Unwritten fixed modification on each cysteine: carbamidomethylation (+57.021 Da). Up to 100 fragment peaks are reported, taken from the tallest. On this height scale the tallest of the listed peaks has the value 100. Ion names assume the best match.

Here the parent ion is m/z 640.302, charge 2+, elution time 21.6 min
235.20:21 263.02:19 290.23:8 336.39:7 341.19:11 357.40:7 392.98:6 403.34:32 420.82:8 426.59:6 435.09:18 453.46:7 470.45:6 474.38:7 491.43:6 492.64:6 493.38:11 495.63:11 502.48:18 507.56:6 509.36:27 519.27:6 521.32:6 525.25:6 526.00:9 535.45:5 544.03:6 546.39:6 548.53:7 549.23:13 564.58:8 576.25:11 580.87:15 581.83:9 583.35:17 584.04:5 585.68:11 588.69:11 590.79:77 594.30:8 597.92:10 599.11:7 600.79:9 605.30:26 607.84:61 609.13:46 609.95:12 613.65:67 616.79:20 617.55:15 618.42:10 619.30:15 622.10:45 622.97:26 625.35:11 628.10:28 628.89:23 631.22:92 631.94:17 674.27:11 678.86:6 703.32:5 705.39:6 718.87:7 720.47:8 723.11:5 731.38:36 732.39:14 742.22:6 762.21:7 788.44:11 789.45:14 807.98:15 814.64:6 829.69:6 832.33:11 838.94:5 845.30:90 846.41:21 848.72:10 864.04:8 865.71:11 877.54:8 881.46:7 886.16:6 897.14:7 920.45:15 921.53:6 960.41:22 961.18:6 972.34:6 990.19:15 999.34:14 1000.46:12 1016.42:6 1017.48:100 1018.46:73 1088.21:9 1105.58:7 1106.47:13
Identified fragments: a2 235.20, b2 263.02, y2 290.23, y3 403.34, b4 435.09, y4 502.48, y11²⁺ 509.36, b6 549.23, y12²⁺ 590.79, parent-H2O²⁺ 631.22, y6 674.27, y7 731.38, y7 M+1 732.39, y8 788.44, y9 845.30, y9 M+1 846.41, b10 877.54, y10 960.41, b11-H2O 972.34, y11 1017.48, y11 M+1 1018.46, b12 1105.58
Best candidate: VYGDGGGGDVIDR - firm
Mods: none; Elemental formula: C53H82N16O21; Calculated monoisotopic mass: 1278.5840 Da; Explained intensity: 43%; Backbone bonds with an ion: 11 of 12; Source protein: Choline/ethanolamine kinase, putative (Tb05.28F8.30, Q57W59); Protein positions: 206-218; Species: Trypanosoma brucei; Neutral mass: 1278.589 Da; Order not fixed by the main ion series: G8-D9

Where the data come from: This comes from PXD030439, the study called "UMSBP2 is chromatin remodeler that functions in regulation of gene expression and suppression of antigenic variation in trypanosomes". The sample analysed here came from Trypanosoma brucei. Sample details: material: cell lysate; treatment: affinity pull-down with TbUMSBP2 bait; extract: high-salt eluate, SDS-PAGE gel band, tryptic digest. The proteins underwent trypsin digestion. Spectra were acquired by CID fragmentation; the instrument was LTQ Orbitrap. MS2 resolution: low (0.5 m/z tolerance).